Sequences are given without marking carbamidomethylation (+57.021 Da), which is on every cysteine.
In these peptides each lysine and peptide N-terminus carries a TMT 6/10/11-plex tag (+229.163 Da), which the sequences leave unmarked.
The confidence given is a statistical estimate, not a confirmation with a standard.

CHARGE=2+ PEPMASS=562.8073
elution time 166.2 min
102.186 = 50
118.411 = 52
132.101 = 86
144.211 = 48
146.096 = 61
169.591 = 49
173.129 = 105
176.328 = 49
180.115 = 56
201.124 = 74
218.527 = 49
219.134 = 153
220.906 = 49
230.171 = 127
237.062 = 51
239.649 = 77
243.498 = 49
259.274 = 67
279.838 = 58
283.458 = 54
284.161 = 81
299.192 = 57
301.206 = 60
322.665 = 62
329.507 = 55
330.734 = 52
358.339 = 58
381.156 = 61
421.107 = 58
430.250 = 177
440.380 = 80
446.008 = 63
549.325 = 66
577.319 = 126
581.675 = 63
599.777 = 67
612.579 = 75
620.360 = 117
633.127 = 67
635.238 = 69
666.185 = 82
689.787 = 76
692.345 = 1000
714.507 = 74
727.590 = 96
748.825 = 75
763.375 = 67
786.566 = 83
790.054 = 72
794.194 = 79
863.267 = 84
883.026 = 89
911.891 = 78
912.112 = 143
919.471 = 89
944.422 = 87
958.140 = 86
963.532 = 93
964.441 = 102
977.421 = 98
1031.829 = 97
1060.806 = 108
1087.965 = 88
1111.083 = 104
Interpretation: AEFDLTSL
Confidence: 99%
Modified residues: only the fixed ones; Calculated mass: 1123.5964 Da; Error: +3.2 ppm; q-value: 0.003; Peptide ends: one end was not made by the enzyme
Assignments: {"132.101": "y1", "201.124": "y2-H2O", "219.134": "y2", "230.171": "cleaved tag", "301.206": "b1", "430.250": "b2", "549.325": "a3", "577.319": "b3", "692.345": "b4"}

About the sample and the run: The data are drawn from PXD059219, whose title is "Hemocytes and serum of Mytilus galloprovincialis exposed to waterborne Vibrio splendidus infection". Source organism: Mytilus galloprovincialis. Enzyme: trypsin. The peptides were measured on LTQ Orbitrap Elite.